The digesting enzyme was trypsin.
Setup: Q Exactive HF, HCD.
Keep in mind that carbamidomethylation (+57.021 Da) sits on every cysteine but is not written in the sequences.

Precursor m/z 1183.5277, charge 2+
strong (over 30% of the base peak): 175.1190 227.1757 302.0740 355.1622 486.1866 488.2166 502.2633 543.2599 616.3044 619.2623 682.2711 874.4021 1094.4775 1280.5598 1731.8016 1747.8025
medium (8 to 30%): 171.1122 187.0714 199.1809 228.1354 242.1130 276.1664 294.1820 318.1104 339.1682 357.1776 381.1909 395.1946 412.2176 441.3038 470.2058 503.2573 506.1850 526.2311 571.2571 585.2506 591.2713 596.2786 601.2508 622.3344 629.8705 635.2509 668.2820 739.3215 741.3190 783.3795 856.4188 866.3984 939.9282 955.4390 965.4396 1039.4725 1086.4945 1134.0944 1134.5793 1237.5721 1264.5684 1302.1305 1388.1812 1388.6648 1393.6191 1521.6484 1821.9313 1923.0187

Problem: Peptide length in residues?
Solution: Length: 20 residues.

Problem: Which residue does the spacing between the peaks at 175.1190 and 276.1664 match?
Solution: The spacing comes out at 101.0474. That corresponds to threonine (T), residue mass 101.0477.

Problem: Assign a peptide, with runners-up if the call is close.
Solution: GLGEMMPEQLWETTM[Oxidation]NPETR (99%)

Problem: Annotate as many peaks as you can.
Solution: 175.1190 is y1+, 276.1664 is y2+, 502.2633 is y4+, 616.3044 is y5+, 965.4396 is y8+, 1094.4775 is y9+, 1280.5598 is y10+, 1747.8025 is y14+, 874.4021 is y14++, 939.9282 is y15++, 171.1122 is b2+, 228.1354 is b3+, 357.1776 is b4+, 488.2166 is b5+, 619.2623 is b6+, 1086.4945 is b10+, 339.1682 is b4-H2O+, 470.2058 is b5-H2O+, 601.2508 is b6-H2O+, 187.0714 is int(GE), 318.1104 is int(GEM), 355.1622 is int(PEQ)

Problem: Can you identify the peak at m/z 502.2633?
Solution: You are looking at y4+ at m/z 502.2633, which corresponds to the last 4 residues (PETR), charge 1+.

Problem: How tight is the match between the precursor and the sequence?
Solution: From the calculated m/z, 1183.5267, an error of +0.8 ppm follows.